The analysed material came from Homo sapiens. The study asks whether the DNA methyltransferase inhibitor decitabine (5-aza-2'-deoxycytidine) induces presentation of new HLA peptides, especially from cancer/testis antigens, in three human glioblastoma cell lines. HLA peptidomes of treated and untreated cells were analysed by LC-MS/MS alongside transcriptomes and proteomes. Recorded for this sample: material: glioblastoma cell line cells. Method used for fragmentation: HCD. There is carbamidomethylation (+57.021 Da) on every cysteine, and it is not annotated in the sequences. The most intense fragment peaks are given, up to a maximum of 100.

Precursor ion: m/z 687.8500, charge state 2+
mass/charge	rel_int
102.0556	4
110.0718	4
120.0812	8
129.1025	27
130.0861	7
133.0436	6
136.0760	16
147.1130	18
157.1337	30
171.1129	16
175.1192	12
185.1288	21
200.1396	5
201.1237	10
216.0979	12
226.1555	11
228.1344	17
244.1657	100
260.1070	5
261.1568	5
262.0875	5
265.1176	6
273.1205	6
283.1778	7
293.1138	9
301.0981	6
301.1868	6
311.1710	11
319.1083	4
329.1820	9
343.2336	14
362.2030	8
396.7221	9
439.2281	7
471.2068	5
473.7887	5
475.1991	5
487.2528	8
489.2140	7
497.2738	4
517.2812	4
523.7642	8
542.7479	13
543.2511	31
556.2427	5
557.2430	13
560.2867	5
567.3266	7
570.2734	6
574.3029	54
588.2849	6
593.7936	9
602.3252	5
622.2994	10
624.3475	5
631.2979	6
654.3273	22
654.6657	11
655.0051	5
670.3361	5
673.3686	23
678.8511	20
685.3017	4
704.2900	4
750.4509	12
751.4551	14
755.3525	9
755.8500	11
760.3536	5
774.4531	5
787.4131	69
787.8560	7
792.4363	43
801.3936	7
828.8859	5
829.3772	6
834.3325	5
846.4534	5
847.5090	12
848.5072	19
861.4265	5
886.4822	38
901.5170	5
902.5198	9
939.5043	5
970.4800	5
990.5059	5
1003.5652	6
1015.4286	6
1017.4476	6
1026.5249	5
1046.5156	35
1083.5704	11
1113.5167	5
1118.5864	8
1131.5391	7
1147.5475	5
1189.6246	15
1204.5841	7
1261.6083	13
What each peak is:
147.1130 → y1
244.1657 → y2
517.2812 → y4
574.3029 → y5
673.3686 → y6
787.4131 → y7
886.4822 → y8
1046.5156 → y9
523.7642 → y9++
1204.5841 → y11
1261.6083 → y12
171.1129 → b2
228.1344 → b3
329.1820 → b4
489.2140 → b5
588.2849 → b6
801.3936 → b8
1131.5391 → b11
129.1025 → y1-H2O
130.0861 → y1-NH3
226.1555 → y2-H2O
593.7936 → y11-H2O++
622.2994 → y12-H2O++
311.1710 → b4-H2O
471.2068 → b5-H2O
570.2734 → b6-H2O
685.3017 → b7-NH3
1113.5167 → b11-H2O
200.1396 → a3
301.1868 → a4
560.2867 → a6
216.0979 → int(GGT)
260.1070 → int(CV)
262.0875 → int(TC)
301.0981 → int(GTC-H2O)
319.1083 → int(GTC)
475.1991 → int(TCVN)
133.0436 → imm. C(cam)
Best hit: LGGTCVNVGCIPK
How sure: very high
Competing matches: none close
Modified residues: only the fixed ones | Calculated monoisotopic mass: 1373.6795 Da | Mass error: +4.3 ppm | Explained intensity: 50% | Observed mass: 1373.685 Da